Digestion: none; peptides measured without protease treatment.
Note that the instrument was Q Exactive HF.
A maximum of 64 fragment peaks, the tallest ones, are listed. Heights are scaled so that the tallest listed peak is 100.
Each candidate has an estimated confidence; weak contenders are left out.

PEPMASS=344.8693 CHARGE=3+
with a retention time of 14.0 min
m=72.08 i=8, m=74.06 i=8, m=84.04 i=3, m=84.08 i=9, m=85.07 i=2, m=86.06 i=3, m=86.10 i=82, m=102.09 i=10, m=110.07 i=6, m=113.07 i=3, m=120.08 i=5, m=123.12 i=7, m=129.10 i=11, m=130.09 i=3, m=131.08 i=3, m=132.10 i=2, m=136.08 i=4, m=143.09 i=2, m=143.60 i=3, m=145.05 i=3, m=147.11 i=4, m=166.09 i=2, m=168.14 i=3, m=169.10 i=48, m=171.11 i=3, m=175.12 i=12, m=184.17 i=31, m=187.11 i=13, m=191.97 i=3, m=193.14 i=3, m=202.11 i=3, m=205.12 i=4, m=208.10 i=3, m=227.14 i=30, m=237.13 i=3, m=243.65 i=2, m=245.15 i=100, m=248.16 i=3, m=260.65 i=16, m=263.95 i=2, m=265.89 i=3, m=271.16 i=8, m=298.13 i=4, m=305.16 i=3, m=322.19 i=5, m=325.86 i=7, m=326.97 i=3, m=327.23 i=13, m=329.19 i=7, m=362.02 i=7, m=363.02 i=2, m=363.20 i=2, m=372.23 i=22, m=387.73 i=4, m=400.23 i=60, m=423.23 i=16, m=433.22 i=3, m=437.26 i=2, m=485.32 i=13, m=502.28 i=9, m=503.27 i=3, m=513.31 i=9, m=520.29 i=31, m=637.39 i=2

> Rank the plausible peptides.
RTAALPTFR, 0.99

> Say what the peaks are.
86.10: imm. L/I
400.23: b4
520.29: y4
372.23: a4
260.65: y4(2+)
423.23: y3
485.32: a5
175.12: y1
513.31: b5
502.28: y4-18
74.06: imm. T
329.19: b3
322.19: y2
120.08: imm. F
305.16: y2-17